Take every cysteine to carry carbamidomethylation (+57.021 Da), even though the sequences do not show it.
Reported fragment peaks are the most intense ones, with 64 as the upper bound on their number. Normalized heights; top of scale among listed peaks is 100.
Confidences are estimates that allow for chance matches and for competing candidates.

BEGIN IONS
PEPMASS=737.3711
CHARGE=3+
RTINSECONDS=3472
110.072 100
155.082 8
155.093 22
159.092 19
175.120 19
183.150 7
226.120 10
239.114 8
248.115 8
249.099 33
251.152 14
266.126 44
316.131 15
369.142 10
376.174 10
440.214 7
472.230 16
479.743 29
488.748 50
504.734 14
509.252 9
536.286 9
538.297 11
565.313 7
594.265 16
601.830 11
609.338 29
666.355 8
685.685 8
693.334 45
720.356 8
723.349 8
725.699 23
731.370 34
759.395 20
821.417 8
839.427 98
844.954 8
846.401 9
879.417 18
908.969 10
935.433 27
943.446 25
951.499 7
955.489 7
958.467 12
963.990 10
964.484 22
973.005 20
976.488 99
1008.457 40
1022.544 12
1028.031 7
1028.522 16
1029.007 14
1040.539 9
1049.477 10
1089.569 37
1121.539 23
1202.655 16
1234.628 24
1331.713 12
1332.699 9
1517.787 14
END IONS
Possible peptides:
- HQQEAVWELLHTEASYIR (90%)
Modifications: none
Elemental formula: C99H148N28O30
Theoretical neutral mass: 2209.0916 Da
Matched intensity: 79%
Bonds covered: 12 of 17
Protein match: Pleckstrin homology domain-containing family G member 5 (PLEKHG5, O94827)
Protein positions: 336-353
Organism: Homo sapiens
Measured neutral mass: 2209.091 Da
Stretches of unproven order: H1-Q2, E4-A5, T12-E13, S15-I17
Marked peaks: y1 at 175.120, y4 at 538.297, y5 at 609.338, y7 at 839.427, y8 at 976.488, y8^2 at 488.748, y9 at 1089.569, y10 at 1202.655, y10^2 at 601.830, y11 at 1331.713, y11^2 at 666.355, y12 at 1517.787, y12^2 at 759.395, y15^2 at 908.969, y16^2 at 973.005, b2 at 266.126, b5 at 594.265, b6 at 693.334, b7 at 879.417, b7^2 at 440.214, b8 at 1008.457, b8^2 at 504.734, b9 at 1121.539, b10 at 1234.628, y7-H2O at 821.417, y8-H2O at 958.467, y8-H2O^2 at 479.743, y9-H2O^2 at 536.286, y16-H2O^2 at 963.990, y16-NH3^2 at 964.484, y17-H2O^2 at 1028.031, y17-NH3^2 at 1028.522, b2-H2O at 248.115, b2-NH3 at 249.099, b3-H2O at 376.174, prec-H2O^3 at 731.370, internal HT at 239.114, internal LH at 251.152, internal WE at 316.131, imm. H at 110.072, imm. W at 159.092

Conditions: Sampled organism(s): Homo sapiens. Fragmented using HCD.